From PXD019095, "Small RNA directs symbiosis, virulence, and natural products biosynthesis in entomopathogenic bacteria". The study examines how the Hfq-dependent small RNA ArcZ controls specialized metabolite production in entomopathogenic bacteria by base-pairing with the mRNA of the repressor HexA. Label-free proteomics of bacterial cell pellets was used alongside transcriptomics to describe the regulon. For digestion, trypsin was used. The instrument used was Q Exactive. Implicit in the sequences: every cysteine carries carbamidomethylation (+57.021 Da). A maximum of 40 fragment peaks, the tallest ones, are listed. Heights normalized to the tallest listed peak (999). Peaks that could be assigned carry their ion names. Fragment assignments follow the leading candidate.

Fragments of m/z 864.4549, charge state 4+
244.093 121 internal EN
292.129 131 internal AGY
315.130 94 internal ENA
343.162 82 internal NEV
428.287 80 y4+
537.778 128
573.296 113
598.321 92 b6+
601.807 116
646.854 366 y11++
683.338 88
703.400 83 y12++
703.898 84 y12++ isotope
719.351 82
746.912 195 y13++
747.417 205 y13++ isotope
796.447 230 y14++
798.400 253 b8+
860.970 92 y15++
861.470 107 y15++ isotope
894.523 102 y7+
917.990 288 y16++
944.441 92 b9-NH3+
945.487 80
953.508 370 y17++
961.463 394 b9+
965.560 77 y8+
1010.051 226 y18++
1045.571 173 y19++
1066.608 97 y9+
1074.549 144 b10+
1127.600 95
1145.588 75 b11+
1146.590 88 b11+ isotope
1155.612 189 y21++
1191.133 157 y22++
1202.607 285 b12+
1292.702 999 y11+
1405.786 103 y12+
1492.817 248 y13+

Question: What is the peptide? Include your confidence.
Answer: VAIENAAEYIAGYALANEVSLPETAFYRPAIK
Match confidence: firm

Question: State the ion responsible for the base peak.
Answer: That peak, m/z 1292.702, is y11+: the last 11 residues (PETAFYRPAIK), charge 1+.

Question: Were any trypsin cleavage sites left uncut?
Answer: It has none.